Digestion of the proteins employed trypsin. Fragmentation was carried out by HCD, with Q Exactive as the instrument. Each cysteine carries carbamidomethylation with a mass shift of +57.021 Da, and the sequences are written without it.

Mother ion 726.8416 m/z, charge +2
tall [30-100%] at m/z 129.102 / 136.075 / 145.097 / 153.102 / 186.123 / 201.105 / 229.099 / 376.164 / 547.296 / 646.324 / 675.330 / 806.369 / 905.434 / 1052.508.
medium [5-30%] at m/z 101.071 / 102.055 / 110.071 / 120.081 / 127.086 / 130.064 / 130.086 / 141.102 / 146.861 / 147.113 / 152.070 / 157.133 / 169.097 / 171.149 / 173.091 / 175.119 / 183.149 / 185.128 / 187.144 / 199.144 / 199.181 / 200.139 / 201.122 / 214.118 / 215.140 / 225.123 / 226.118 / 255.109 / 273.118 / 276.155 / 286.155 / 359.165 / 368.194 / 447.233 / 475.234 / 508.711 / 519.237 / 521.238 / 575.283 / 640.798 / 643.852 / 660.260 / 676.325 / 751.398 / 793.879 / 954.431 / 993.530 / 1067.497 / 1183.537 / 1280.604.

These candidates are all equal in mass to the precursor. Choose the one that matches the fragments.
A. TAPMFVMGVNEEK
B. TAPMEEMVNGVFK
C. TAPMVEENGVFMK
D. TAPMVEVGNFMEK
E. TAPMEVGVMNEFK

A, peptide TAPMFVMGVNEEK.

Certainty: 0.99
Marked peaks: y9 (1052.508), y7 (806.369), y8 (905.434), y6 (675.330), a2 (145.097), y1-H2O (129.102), Imm-F (120.081), y10 (1183.537), y1 (147.113), y4 (519.237), y1-NH3 (130.086), int. PMFV (475.234), y2 (276.155), y11++ (640.798), b2 (173.091), Imm-E (102.055), y12++ (676.325), y11 (1280.604)